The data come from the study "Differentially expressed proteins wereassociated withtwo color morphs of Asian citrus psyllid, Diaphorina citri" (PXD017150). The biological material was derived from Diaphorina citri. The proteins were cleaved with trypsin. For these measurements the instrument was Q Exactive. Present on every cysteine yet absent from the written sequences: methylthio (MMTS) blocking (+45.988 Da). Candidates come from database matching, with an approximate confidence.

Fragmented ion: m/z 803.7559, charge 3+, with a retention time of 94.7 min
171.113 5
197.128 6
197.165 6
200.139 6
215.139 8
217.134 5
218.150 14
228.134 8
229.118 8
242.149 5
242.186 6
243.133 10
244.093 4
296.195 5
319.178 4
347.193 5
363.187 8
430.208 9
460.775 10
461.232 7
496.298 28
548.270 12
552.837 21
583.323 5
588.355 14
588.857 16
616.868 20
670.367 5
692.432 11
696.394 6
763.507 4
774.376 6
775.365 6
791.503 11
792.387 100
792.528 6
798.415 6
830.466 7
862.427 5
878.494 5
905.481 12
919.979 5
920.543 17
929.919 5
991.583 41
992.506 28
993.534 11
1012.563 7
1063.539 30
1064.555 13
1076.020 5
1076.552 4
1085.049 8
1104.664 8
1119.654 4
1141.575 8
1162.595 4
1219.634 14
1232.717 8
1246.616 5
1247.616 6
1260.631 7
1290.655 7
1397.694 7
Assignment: KLEGELQTLHSDLDE[+14.0157]LLNEAK
Probability: 35%
Not ruled out: nothing close
Precursor neutral mass: 2408.246 Da
Peak assignments: y2+ at 218.150, b11-NH3+ at 1219.634, y11+ at 1260.631, y4+ at 461.232, y12+ at 1397.694, b9+ at 1012.563, y7+ at 830.466, b2+ at 242.186, y2-H2O+ at 200.139, b6+ at 670.367, y3+ at 347.193, y19-NH3++ at 1076.020